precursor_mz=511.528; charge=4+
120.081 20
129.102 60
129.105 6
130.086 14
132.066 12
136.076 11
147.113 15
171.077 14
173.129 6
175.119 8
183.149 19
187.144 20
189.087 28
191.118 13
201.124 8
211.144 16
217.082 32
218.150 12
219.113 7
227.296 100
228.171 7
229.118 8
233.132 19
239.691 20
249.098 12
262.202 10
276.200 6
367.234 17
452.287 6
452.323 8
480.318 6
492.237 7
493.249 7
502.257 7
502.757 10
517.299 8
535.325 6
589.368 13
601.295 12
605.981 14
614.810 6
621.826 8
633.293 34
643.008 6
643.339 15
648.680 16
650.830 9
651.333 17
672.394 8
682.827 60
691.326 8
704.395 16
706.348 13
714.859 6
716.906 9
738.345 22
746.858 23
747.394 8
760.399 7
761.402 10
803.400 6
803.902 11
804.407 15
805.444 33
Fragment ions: y1-H2O (129.102), y1-NH3 (130.086), y1 (147.113), y2-NH3 (201.124), b2-NH3 (211.144), y2 (218.150), b2 (228.171), b5^2 (276.200), int(PLLQ) (452.287), int(KPLL) (452.323), y4 (493.249), y10-CH4SO^2 (601.295), y15^3 (605.981), y10^2 (633.293), y16^3 (648.680), y11-CH4SO^2 (650.830), y11^2 (682.827), y12-CH4SO^2 (714.859), y12-NH3^2 (738.345), y12^2 (746.858), y13^2 (803.400), y13^2 isotope (803.902), y13^2 2nd isotope (804.407)
Leading candidate: VKPLLQVTRQEEEM(+15.99)QAK (0.99)
Modified residues: oxidation on M14
Formula: C87H151N25O29S
Monoisotopic mass: 2042.0830 Da
Protein match: Myosin-11 (MYH11, P35749)
Position in protein: 841-857
Order not shown by the fragments: P3-L4, T8-E13, M14-Q15

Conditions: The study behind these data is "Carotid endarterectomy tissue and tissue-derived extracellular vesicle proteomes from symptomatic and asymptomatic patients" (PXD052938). The sample is from Homo sapiens. enzyme=trypsin. For these measurements the instrument was Orbitrap Exploris 480 and fragmentation was done by HCD.